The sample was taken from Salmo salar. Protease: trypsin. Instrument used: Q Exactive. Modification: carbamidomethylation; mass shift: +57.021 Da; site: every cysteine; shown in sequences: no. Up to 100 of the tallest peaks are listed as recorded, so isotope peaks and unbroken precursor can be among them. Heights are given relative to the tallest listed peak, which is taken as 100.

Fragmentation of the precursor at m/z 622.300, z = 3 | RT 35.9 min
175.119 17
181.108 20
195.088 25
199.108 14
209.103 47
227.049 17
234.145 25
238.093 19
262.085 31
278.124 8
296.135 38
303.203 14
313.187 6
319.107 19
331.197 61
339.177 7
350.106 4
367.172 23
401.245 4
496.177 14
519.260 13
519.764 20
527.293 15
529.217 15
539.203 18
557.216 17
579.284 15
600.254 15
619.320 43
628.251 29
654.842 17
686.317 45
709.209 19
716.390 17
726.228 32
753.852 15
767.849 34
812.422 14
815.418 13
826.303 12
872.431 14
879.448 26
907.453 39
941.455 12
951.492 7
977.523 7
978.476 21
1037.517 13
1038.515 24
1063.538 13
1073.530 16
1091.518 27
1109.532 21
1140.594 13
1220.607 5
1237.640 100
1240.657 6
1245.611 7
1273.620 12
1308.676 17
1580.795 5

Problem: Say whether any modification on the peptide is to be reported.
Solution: Negative.

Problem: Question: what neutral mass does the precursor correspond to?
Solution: 1863.878 Da, where the mass equals 3 times (m/z − 1.00728).

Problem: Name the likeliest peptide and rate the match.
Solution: TCGTHAPYMRPVYPSK
Certainty: very strong

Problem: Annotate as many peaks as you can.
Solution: y2 234.145 | y3 331.197 | y8 977.523 | y9 1140.594 | y10 1237.640 | y10 2+ 619.320 | y11 1308.676 | y11 2+ 654.842 | b2 262.085 | b3 319.107 | b5 557.216 | b6 628.251 | b12 2+ 686.317 | b13 2+ 767.849 | y3-H2O 313.187 | y10-NH3 1220.607 | b5-H2O 539.203 | a5 529.217 | a6 600.254 | internal-GTH-H2O 278.124 | internal-GTH 296.135 | internal-GTHA 367.172